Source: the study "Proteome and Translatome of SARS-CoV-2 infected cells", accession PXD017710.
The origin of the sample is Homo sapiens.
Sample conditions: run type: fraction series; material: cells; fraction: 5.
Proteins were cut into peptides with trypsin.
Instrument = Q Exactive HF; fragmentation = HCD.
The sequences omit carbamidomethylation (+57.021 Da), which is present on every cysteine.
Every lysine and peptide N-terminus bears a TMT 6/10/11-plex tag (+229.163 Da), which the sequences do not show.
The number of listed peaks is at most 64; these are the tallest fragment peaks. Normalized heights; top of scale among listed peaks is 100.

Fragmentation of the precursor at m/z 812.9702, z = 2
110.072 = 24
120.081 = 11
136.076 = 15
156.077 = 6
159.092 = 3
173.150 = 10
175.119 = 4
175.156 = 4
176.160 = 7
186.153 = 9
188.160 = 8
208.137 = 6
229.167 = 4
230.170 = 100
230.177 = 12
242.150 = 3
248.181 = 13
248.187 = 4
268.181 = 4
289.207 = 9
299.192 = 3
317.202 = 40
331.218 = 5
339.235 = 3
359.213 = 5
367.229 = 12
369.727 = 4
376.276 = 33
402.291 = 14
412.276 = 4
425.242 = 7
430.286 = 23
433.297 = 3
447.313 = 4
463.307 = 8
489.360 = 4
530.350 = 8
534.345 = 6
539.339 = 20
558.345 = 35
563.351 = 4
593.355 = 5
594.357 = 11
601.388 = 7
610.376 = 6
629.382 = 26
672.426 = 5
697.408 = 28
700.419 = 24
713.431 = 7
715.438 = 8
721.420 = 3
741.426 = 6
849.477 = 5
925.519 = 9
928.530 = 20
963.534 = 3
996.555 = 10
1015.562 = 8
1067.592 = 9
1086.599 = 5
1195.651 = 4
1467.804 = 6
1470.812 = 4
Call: SIQAALDSAYK (99%)
Modified residues: only the fixed ones; Elemental formula: C67[13C]8H123N15[15N]2O22; Matched intensity: 65%; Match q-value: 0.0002; Measured neutral mass: 1623.926 Da; Order taken from the database: L6-D7
Peak assignments:
  230.170 whole tag
  317.202 b(1)
  558.345 b(3)
  376.276 y(1)
  697.408 y(4)
  629.382 b(4)
  700.419 b(5)
  430.286 b(2)
  928.530 b(7)
  539.339 y(2)
  136.076 immonium Y
  402.291 a(2)
  996.555 y(7)
  289.207 a(1)
  925.519 y(6)
  1067.592 y(8)
  1015.562 b(8)
  530.350 a(3)
  601.388 a(4)
  610.376 y(3)
  1086.599 b(9)
  672.426 a(5)
  593.355 y(3)-NH3
  1195.651 y(9)
  412.276 b(2)-H2O
  242.150 internal-IQ